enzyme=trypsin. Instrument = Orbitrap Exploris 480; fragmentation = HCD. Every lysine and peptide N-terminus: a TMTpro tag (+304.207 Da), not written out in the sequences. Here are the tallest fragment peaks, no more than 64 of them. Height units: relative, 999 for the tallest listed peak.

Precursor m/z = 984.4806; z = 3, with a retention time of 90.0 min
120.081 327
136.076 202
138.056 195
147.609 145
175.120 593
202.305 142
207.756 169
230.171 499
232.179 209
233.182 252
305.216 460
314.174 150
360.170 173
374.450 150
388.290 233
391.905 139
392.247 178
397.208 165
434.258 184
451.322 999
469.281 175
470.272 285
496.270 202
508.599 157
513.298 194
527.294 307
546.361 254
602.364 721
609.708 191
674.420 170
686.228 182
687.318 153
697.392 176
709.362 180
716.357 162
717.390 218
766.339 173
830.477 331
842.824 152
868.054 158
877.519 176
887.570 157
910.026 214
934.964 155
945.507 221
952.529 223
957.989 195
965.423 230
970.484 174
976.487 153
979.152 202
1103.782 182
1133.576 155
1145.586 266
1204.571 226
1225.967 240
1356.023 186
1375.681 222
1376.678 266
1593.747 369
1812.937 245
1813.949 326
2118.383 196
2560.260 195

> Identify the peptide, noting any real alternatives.
LQQHQNM[Oxidation]SASMTEAEDLDGGSLLR (prob. 85%); LQQHQNMSASM[Oxidation]TEAEDLDGGSLLR (prob. 15%)
These differ only in where the modification sits.

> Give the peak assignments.
| m/z | ion |
|---|---|
| 175.12 | y1 |
| 305.22 | whole tag |
| 470.27 | b5 2+ |
| 527.29 | b6 2+ |
| 546.36 | b2 |
| 602.36 | y6 |
| 674.42 | b3 |
| 717.39 | y7 |
| 830.48 | y8 |
| 945.51 | y9 |
| 1145.59 | y11 |
| 1375.68 | y13 |
| 1376.68 | y13 isotope |
| 1593.75 | y15 |